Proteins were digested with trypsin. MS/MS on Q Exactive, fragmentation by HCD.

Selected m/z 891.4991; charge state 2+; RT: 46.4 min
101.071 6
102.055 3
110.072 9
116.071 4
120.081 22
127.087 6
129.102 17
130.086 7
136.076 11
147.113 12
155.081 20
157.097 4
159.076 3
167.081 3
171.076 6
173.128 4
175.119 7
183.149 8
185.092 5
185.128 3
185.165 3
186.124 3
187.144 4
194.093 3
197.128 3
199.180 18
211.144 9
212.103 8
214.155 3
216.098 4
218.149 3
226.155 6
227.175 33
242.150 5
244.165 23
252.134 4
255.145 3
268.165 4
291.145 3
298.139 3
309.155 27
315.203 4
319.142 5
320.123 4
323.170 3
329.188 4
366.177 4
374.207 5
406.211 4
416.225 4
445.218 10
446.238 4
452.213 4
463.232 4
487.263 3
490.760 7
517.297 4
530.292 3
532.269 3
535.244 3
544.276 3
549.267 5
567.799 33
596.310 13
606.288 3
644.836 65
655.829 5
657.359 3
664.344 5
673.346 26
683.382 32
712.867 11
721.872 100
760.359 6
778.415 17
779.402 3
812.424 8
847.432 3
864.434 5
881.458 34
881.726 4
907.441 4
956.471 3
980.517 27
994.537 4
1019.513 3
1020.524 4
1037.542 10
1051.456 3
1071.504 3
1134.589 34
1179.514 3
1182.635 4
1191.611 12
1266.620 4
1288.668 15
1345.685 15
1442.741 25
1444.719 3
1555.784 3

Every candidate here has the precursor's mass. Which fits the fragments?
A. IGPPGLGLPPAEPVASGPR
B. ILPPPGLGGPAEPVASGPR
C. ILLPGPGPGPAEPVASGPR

Result: C, ILLPGPGPGPAEPVASGPR. Match counts for b and y ions: 9 for A, 11 for B and 20 for C.

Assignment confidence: very strong, 99%
Annotated peaks:
102.06: Imm-E
127.09: internal-PG-CO
155.08: internal-PG
159.08: internal-AS
175.12: y1+
183.15: internal-LP-CO
197.13: internal-PV
199.18: a2+
211.14: internal-LP
212.10: internal-GPG
216.10: internal-ASG
227.18: b2+
252.13: internal-PGP
255.15: y2-NH3+
268.17: internal-LPG
298.14: internal-PAE
309.16: internal-PGPG
323.17: internal-PGPA
406.21: internal-PGPGP
416.23: y4+
452.21: internal-PGPAE
463.23: internal-PGPGPG
487.26: y5+
490.76: y10++
549.27: internal-PGPAEP
567.80: y12++
596.31: y13++
644.84: y14++
664.34: y15-H2O++
673.35: y15++
683.38: y7+
712.87: y16-H2O++
721.87: y16++
778.42: y17++
812.42: y8+
980.52: y10+
1037.54: y11+
1134.59: y12+
1191.61: y13+
1288.67: y14+
1345.69: y15+
1442.74: y16+